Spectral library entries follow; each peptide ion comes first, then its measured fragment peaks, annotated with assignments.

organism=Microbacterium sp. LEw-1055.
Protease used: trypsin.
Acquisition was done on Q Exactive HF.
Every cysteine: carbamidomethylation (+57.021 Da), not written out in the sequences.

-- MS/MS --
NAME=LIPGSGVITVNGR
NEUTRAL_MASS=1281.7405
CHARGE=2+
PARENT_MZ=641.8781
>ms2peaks
127.087; 0.35 "internal PG-CO"
155.081; 0.91 "internal PG"
199.181; 0.79 "a2"
212.908; 0.20
242.113; 0.43 "internal PGS"
299.134; 0.46 "internal PGSG"
346.184; 0.17 "y3"
370.209; 0.50
398.203; 0.48 "internal PGSGV"
445.250; 0.12 "y4"
546.300; 0.92 "y5"
659.381; 1.00 "y6"
815.470; 0.39 "y8"
902.496; 0.39 "y9"
959.526; 0.75 "y10"
1056.574; 0.48 "y11"
Estimated probability: 99%